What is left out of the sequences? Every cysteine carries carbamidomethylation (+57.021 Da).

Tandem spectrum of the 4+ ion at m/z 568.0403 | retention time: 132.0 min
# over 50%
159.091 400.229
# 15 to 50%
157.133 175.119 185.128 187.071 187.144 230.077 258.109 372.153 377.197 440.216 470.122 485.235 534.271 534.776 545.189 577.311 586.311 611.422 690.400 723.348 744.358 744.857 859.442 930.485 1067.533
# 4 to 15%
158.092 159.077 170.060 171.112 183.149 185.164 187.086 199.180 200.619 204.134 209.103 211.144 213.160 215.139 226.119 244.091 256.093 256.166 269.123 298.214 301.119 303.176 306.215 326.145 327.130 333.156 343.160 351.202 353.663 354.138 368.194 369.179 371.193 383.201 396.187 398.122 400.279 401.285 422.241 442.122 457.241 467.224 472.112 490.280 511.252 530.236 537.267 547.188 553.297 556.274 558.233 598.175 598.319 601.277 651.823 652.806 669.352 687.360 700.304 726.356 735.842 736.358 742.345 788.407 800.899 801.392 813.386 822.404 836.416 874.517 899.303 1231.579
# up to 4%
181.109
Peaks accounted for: y3 (400.229); imm. W (159.091); y8 (930.485); y13 2+ iso1 (744.857); y13 2+ (744.358); y1 (175.119); y7 (859.442); y9 (1067.533); internal AL-CO (157.133); b5 (372.153); y9 2+ iso1 (534.776); b6 (485.235); b3 (230.077); internal AL (185.128); internal DAA (258.109); y9 2+ (534.271); internal DA (187.071); y4 (586.311); y6 (788.407); y14 2+ (800.899); y3 2+ (200.619); y15 2+ (836.416); b7 (598.319); internal DA-CO (159.077); b6-H2O (467.224); internal DAAL (371.193); y5 (687.360); b8 (669.352); internal HA (209.103); y2 (303.176); internal PQ (226.119); a6 (457.241); internal AAL (256.166); internal LG (171.112); y3-NH3 (383.201); y1-NH3 (158.092); b4 (301.119); internal ALL (298.214); internal GDA (244.091); b5-H2O (354.138); y13-NH3 2+ (735.842); internal HA-CO (181.109)
Putative IDs:
  GGDAALLALGEAYHAATTWPQR [0.99]
Mods: none
Mass error: +1.5 ppm
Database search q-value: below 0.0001
From protein: Amidase family protein (SPO2583, Q5LQB0)
Protein positions: 442-463
Measured neutral mass: 2268.132 Da
Stretches of unproven order: G1-D3, G10-Y13

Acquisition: Species in the dataset: Alteromonas macleodii and Ruegeria pomeroyi DSS-3. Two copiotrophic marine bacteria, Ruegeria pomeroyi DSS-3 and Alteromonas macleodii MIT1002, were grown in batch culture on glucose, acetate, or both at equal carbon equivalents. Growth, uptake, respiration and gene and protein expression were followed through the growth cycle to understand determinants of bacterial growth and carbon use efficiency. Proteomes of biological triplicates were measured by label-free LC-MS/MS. Recorded for this sample: strain: DSS-3; material: cells; medium: acetate. The enzyme used for digestion was trypsin. Acquisition instrument: Orbitrap Fusion.